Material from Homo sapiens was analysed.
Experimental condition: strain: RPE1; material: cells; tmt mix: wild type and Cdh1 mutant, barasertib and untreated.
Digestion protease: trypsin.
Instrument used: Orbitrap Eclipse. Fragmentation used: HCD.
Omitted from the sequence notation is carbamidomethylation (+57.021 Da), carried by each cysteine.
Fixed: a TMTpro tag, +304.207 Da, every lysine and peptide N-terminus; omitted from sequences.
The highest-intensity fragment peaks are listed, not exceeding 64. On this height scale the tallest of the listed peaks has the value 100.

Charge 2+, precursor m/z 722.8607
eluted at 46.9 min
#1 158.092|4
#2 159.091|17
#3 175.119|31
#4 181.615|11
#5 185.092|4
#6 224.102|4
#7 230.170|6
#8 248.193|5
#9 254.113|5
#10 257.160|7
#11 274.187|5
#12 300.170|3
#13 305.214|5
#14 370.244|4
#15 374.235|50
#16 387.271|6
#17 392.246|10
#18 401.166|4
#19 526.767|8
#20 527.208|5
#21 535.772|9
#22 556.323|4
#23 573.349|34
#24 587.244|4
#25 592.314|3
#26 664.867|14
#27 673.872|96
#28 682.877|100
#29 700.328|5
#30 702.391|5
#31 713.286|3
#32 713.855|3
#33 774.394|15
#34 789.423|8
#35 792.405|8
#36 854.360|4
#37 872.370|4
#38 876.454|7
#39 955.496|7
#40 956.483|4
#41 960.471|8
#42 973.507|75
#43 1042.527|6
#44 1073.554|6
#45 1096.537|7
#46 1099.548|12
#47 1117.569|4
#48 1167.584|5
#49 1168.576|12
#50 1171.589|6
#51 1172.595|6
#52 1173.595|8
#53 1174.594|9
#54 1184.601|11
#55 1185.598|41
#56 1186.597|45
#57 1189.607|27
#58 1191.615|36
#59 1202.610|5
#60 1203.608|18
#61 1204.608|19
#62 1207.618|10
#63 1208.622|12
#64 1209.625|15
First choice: S(+79.97)PSSEWLVR
Confidence: almost certain
PTMs: phosphorylation on S1; Molecular formula: C55[13C]7H99N14[15N]2O21P; Calculated monoisotopic mass: 1443.7084 Da; Bonds covered: 8 of 8; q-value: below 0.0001; From protein: G patch domain-containing protein 2-like (GPATCH2L, Q9NWQ4); Location: 447-455; Precursor neutral mass: 1443.707 Da; Order taken from the database: none
Fragment ions:
175.119  y1
274.187  y2
387.271  y3
573.349  y4
702.391  y5
789.423  y6
876.454  y7
973.507  y8
872.370  b5
158.092  y1-NH3
257.160  y2-NH3
370.244  y3-NH3
556.323  y4-NH3
955.496  y8-H2O
956.483  y8-NH3
774.394  b5-H3PO4
854.360  b5-H2O
960.471  b6-H3PO4
1073.554  b7-H3PO4
673.872  precursor-H3PO4++
713.855  precursor-H2O++
401.166  internal PSSE
587.244  internal PSSEW
700.328  internal PSSEWL
159.091  imm(W)
305.214  whole tag